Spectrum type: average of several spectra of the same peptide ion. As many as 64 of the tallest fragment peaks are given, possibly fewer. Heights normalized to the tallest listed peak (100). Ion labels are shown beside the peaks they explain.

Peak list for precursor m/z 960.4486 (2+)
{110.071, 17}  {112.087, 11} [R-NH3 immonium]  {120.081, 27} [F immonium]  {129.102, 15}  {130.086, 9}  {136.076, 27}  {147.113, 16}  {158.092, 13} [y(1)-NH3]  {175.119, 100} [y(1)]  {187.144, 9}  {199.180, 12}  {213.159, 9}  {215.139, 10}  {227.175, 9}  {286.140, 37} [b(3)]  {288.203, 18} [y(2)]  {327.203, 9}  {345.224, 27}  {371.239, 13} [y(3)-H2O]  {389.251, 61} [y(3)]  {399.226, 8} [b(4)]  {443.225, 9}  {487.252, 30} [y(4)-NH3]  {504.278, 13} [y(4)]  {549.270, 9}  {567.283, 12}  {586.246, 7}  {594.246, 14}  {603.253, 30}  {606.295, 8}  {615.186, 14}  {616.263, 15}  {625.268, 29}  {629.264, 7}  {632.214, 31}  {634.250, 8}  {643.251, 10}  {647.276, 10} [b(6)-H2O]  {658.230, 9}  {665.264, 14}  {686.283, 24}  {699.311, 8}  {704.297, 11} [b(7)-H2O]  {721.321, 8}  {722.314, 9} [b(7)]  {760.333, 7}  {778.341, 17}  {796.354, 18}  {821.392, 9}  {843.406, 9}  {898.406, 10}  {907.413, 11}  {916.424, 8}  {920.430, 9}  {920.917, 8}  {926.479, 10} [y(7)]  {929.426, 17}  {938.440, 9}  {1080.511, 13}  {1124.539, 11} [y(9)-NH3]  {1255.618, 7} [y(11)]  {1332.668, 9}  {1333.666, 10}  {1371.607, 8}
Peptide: GDIIIDGGNTFFQDTIR + a potassium ion in place of a proton (+37.956 Da) (site open)
Confidence in the match: 99%
Source protein: 6-phosphogluconate dehydrogenase, decarboxylating (gnd, P00350) | Residues: 94-110

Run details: The sample derives from Escherichia coli. Fragmentation mode: HCD.